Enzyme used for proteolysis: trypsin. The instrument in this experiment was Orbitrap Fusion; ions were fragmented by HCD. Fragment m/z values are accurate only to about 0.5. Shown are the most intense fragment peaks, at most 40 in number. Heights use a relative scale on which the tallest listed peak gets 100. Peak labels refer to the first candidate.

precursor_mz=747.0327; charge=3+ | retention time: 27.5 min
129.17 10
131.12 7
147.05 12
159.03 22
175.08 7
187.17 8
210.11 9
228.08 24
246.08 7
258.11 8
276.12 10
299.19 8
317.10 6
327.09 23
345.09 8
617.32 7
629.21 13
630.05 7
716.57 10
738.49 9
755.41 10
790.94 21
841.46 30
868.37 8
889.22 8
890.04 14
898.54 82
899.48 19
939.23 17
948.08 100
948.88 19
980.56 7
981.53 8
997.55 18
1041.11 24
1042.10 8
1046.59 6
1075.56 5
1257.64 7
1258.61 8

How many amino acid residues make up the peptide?
Length: 20 residues.

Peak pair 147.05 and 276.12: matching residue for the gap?
The difference is 129.07, which corresponds to glutamate (E), residue mass 129.04.

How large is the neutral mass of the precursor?
2238.076 Da = 3 × (m/z − 1.00728).

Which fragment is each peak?
  147.05 y(1) +K
  276.12 y(2) +E
  755.41 y(12)++
  790.94 y(13)++ +A
  841.46 y(14)++ +T
  898.54 y(15)++ +N
  948.08 y(16)++ +V
  997.55 y(17)++ +V
  1041.11 y(18)++ +S
  159.03 b(2) +AS
  246.08 b(3) +S
  345.09 b(4) +V
  129.17 y(1)-H2O
  258.11 y(2)-H2O
  1075.56 y(19)-H2O++
  228.08 b(3)-H2O
  327.09 b(4)-H2O
  131.12 a(2)
  317.10 a(4)

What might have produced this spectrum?
ASSVVNTAFEQREVSQTEEK (99%)